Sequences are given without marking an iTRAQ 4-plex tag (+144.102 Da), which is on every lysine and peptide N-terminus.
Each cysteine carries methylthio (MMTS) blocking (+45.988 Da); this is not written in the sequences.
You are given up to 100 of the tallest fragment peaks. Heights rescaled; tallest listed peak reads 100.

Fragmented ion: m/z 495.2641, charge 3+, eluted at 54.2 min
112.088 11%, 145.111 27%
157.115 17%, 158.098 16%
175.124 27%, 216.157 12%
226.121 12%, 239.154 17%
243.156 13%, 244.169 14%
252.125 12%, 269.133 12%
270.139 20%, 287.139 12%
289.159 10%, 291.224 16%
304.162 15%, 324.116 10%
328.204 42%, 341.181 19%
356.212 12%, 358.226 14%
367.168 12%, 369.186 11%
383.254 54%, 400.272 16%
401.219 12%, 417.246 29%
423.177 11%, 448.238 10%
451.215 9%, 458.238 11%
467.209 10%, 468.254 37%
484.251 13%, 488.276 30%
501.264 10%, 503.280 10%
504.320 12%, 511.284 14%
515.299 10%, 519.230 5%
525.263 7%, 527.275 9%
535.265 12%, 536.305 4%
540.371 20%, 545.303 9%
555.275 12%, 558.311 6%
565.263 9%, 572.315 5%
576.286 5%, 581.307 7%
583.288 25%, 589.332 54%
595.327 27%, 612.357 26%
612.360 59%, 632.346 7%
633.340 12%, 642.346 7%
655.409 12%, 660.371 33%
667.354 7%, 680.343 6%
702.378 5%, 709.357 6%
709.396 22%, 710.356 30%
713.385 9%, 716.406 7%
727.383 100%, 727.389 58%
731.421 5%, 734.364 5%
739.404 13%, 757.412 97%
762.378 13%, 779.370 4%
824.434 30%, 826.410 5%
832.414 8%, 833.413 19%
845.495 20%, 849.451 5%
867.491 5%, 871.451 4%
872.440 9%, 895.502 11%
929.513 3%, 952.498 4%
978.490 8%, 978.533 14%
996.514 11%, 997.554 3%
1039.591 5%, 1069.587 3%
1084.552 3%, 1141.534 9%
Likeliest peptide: VRPDDPATALER
Probability correct: 99%
Mods: only the fixed ones | Calculated monoisotopic mass: 1482.7912 Da | Explained intensity: 42% | Cleavages seen: 8 of 11 | Organism: Acidithiobacillus ferrooxidans | Observed mass: 1482.770 Da
Fragment annotation:
ion	m/z
b5	727.383
y7	757.412
b4	612.360
y5	589.332
b2-NH3	383.254
y6	660.371
y4	488.276
b5-NH3	710.356
b6	824.434
y3	417.246
b4-NH3	595.327
int(PATA)	341.181
b2	400.272
y2	304.162
y7-H2O	739.404
y2-NH3	287.139
int(RPD)	369.186
b8	996.514
imm. R-NH3	112.088
b7++	448.238
y8	872.440
y6-H2O	642.346
y5-NH3	572.315

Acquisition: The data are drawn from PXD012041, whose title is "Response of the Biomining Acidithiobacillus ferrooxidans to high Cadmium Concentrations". The sample originates from Acidithiobacillus ferrooxidans ATCC 53993. The peptides come from proteins digested with trypsin. Which instrument? TripleTOF 5600.